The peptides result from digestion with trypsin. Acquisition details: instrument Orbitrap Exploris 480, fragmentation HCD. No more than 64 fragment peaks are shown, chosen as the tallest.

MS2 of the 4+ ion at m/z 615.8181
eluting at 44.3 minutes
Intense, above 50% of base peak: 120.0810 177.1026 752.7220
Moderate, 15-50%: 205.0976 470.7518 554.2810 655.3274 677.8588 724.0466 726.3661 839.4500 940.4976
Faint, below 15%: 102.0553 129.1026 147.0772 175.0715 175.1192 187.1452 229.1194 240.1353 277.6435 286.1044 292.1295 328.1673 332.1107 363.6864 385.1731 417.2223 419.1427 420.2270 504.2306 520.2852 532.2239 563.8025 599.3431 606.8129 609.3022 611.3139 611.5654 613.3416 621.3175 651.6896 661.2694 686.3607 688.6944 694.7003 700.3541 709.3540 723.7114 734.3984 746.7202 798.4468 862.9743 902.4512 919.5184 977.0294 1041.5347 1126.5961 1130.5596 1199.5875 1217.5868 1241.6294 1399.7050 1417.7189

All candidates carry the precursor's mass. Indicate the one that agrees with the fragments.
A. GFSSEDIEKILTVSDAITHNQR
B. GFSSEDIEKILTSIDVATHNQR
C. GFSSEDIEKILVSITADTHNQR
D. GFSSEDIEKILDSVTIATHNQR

Pick D, GFSSEDIEKILDSVTIATHNQR.

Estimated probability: 99%
Ions assigned: 102.0553 -> imm(E), 120.0810 -> imm(F), 147.0772 -> int. SS-CO, 175.0715 -> int. SS, 175.1192 -> y1, 177.1026 -> a2, 205.0976 -> b2, 229.1194 -> int. DI, 277.6435 -> y4^2+, 292.1295 -> b3, 328.1673 -> y5^2+, 332.1107 -> int. SED, 363.6864 -> y6^2+, 417.2223 -> y3, 419.1427 -> int. SSED, 420.2270 -> y7^2+, 470.7518 -> y8^2+, 520.2852 -> y9^2+, 554.2810 -> y4, 563.8025 -> y10^2+, 611.3139 -> parent-H2O^4+, 611.5654 -> parent-NH3^4+, 613.3416 -> y16^3+, 621.3175 -> y11^2+, 651.6896 -> y17^3+, 655.3274 -> y5, 677.8588 -> y12^2+, 694.7003 -> y18^3+, 723.7114 -> y19^3+, 724.0466 -> y19^3+ iso1, 726.3661 -> y6, 734.3984 -> y13^2+, 752.7220 -> y20^3+, 798.4468 -> y14^2+, 839.4500 -> y7, 862.9743 -> y15^2+, 919.5184 -> y16^2+, 940.4976 -> y8, 977.0294 -> y17^2+, 1126.5961 -> y10, 1241.6294 -> y11